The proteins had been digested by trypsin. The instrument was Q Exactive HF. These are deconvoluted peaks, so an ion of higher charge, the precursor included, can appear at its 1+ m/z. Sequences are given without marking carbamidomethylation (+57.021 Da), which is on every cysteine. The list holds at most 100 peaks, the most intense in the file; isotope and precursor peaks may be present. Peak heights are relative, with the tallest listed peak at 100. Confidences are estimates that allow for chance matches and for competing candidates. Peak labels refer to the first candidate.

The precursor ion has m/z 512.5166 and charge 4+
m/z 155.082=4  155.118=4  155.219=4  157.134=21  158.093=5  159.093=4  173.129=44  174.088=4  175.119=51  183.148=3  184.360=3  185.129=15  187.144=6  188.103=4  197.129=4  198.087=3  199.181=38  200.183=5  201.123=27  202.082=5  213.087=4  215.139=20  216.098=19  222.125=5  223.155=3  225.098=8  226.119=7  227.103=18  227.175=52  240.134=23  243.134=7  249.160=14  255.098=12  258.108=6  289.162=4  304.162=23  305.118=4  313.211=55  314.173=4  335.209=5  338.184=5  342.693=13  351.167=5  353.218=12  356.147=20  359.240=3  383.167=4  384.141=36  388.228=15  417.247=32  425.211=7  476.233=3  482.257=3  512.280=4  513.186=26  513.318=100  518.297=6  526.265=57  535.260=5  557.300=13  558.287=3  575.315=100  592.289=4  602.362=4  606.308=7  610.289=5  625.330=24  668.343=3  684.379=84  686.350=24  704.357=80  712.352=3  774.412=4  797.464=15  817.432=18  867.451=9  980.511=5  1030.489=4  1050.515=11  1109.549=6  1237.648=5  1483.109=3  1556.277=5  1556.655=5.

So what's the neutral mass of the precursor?
That works out to 2046.037 Da: (m/z − 1.00728) × 4.

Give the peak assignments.
m/z 175.119: y(1) +R
m/z 304.162: y(2) +E
m/z 417.247: y(3) +I
m/z 518.297: y(4) +T
m/z 575.315: y(5) +G
m/z 704.357: y(6) +E
m/z 980.511: y(8) +YI
m/z 1109.549: y(9) +E
m/z 1237.648: y(10) +K
m/z 201.123: b(2) +VT
m/z 158.093: y(1)-NH3
m/z 557.300: y(5)-H2O
m/z 558.287: y(5)-NH3
m/z 686.350: y(6)-H2O
m/z 1050.515: b(10)-NH3
m/z 173.129: a(2)
m/z 338.184: int SHI
m/z 383.167: int SASH

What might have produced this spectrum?
VTNSASHIKEYIEGTIER (99%)